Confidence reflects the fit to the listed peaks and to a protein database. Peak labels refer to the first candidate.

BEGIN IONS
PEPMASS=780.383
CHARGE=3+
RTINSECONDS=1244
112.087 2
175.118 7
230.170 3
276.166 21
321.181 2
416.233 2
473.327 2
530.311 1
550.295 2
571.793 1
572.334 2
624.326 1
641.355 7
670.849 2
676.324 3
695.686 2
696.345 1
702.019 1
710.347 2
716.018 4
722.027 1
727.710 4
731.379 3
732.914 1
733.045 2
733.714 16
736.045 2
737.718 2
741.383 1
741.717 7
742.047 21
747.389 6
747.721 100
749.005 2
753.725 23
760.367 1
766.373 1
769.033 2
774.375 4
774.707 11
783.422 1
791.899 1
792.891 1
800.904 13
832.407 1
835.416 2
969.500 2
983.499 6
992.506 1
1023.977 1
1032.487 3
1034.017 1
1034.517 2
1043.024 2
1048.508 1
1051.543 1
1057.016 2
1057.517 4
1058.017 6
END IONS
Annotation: [(112.087, "immonium R-NH3"), (175.118, "y1"), (230.170, "intact tag"), (276.166, "y2"), (321.181, "b4-H3PO4^2"), (416.233, "b2"), (550.295, "y10^2"), (571.793, "b9-H3PO4^2"), (572.334, "b3"), (641.355, "b4-H3PO4"), (670.849, "y13^2"), (676.324, "y6"), (747.721, "prec-H3PO4^3"), (774.375, "prec-H2O^3"), (774.707, "prec-NH3^3"), (783.422, "b13-H3PO4^2"), (791.899, "y15-H2O^2"), (800.904, "y15^2"), (832.407, "b13^2"), (835.416, "y16-H3PO4^2"), (983.499, "b17-H3PO4^2"), (1023.977, "b17-NH3^2"), (1032.487, "b17^2"), (1034.017, "b18-H3PO4^2"), (1034.517, "b18-H3PO4^2 iso1")]
Proposed peptides:
- (+229.16)-GERS(+79.97)PYGPSPLGRPSSETR [90%]
Modifications: a TMT 6/10/11-plex tag on the N-terminus and phosphorylation on S4 | Elemental formula: C93[13C]4H157N29[15N]O35P | Calculated monoisotopic mass: 2338.1270 Da | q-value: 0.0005 | Protein match: CTAGE family member 5 precursor (mia2, A0AB13AB75) | Organism: Danio rerio | Measured neutral mass: 2338.127 Da | Residues the ladder does not order: G1-E2, P5-Y6, G7-S9, P10-R13, P14-E17

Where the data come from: The sample was sourced from Danio rerio. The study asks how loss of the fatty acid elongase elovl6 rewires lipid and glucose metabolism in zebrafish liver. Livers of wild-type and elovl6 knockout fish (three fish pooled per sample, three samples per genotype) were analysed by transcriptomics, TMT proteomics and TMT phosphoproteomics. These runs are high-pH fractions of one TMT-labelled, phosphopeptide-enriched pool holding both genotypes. Recorded for this sample: material: liver; extract: IMAC phosphopeptide enrichment; tmt mix: wild type and elovl6 knockout livers. Enzyme used for proteolysis: trypsin. Instrument: Q Exactive Plus, HCD.